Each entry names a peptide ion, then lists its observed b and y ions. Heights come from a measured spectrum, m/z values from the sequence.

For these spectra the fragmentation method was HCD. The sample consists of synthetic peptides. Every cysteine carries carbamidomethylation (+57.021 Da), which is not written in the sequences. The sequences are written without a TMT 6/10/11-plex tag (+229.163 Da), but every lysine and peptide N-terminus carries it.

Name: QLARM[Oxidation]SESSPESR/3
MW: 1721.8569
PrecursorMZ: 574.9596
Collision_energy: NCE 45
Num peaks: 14
175.119 569 y1
244.627 50 y4++
262.151 999 y2
349.729 130 b4++
358.229 519 b1
391.194 50 y3
471.313 420 b2
488.246 270 y4
542.350 320 b3
575.278 160 y5
618.316 20 b9++
662.310 320 y6
791.353 200 y7
878.385 200 y8

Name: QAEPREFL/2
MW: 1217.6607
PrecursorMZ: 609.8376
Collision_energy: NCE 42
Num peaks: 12
132.102 80 y1
279.170 90 y2
358.229 450 b1
406.235 130 b5++
429.266 450 b2
470.756 40 b6++
558.308 999 b3
564.314 30 y4
655.361 30 b4
661.367 769 y5
790.409 20 y6
861.446 70 y7

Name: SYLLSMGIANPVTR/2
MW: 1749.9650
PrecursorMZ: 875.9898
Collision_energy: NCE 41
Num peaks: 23
175.119 517 y1
276.167 103 y2
317.202 999 b1
414.240 23 y8++
472.288 276 y4
480.266 655 b2
586.331 57 y5
593.350 609 b3
657.368 103 y6
706.434 321 b4
770.452 34 y7
793.466 310 b5
827.473 138 y8
924.506 103 b6
958.514 103 y9
981.528 494 b7
1045.546 264 y10
1094.612 115 b8
1158.630 195 y11
1165.649 57 b9
1271.714 115 y12
1279.692 69 b10
1434.777 92 y13

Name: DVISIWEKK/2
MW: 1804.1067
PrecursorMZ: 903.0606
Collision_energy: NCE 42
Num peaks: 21
345.197 999 b1
376.276 250 y1
444.266 559 b2
524.831 20 y4++
557.350 290 b3
581.373 10 y5++
624.889 20 y6++
644.382 380 b4
681.431 10 y7++
730.966 10 y8++
733.534 180 y2
757.466 110 b5
862.576 90 y3
943.545 40 b6
1048.656 120 y4
1072.588 50 b7
1161.740 20 y5
1248.772 80 y6
1361.856 20 y7
1429.846 10 b8
1460.924 20 y8

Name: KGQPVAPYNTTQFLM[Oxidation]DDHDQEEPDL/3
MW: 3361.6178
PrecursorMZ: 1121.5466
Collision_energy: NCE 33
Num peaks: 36
247.129 90 y2
294.218 10 b1++
322.728 10 b2++
344.182 529 y3
386.758 350 b3++
435.284 90 b4++
473.224 30 y4
484.818 699 b5++
520.337 999 b6++
568.863 70 b7++
587.428 70 b1
644.450 40 b2
650.395 170 b8++
707.416 240 b9++
757.940 140 b10++
772.508 280 b3
808.464 120 b11++
869.561 10 b4
872.493 220 b12++
946.028 130 b13++
968.629 240 b5
982.411 40 y8
1002.570 70 b14++
1039.666 460 b6
1097.438 30 y9
1133.601 30 b16++
1191.114 20 b17++
1212.465 50 y10
1299.782 40 b8
1317.157 20 b19++
1359.500 20 y11
1445.708 10 b21++
1472.585 10 y12
1510.229 30 b22++
1514.873 10 b10
1619.653 10 y13

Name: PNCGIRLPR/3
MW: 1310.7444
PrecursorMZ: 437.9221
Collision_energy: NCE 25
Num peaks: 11
136.589 20 y2++
175.119 999 y1
193.132 40 y3++
271.182 60 y4++
272.172 679 y2
327.223 60 b1
327.724 60 y5++
356.235 170 y6++
385.256 649 y3
436.250 130 y7++
441.266 839 b2

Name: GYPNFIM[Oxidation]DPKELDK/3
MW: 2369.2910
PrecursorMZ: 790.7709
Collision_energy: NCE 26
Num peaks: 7
376.276 70 y1
450.255 40 b2
594.374 999 y6++
651.887 10 y7++
961.029 20 y12++
998.018 30 b13++
1183.566 80 b8

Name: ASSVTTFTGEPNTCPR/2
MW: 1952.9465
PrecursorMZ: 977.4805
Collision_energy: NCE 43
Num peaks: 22
175.119 260 y1
272.172 430 y2
301.207 729 b1
388.239 589 b2
432.202 140 y3
475.271 999 b3
516.232 30 y9++
533.250 120 y4
574.340 460 b4
647.293 30 y5
675.387 330 b5
744.346 789 y6
776.435 210 b6
923.504 80 b7
930.410 110 y8
1024.551 50 b8
1031.458 70 y9
1081.573 40 b9
1178.526 50 y10
1210.615 50 b10
1279.574 60 y11
1380.621 50 y12

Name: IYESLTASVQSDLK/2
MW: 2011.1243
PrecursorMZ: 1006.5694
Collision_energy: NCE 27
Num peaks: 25
343.254 320 b1
376.276 210 y1
489.360 539 y2
506.318 110 b2
604.387 50 y3
635.360 190 b3
691.419 110 y4
722.392 110 b4
819.477 150 y5
835.476 180 b5
918.546 90 y6
936.524 160 b6
1007.561 999 b7
1076.615 140 y8
1094.593 70 b8
1177.663 120 y9
1193.661 40 b9
1290.747 30 y10
1321.720 40 b10
1377.779 80 y11
1408.752 20 b11
1506.821 40 y12
1523.779 100 b12
1636.863 20 b13
1669.885 60 y13

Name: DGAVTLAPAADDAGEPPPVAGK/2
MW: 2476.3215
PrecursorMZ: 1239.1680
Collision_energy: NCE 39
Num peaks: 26
345.197 190 b1
376.276 120 y1
402.219 100 b2
433.297 270 y2
473.256 440 b3
504.334 290 y3
572.324 410 b4
603.403 20 y4
673.372 559 b5
700.456 250 y5
786.456 480 b6
797.508 470 y6
857.493 549 b7
894.561 999 y7
1023.604 10 y8
1025.583 30 b9
1080.625 30 y9
1096.620 10 b10
1151.662 40 y10
1211.647 20 b11
1266.689 20 y11
1326.674 30 b12
1397.711 10 b13
1454.732 10 b14
1583.775 30 b15
1620.843 20 y15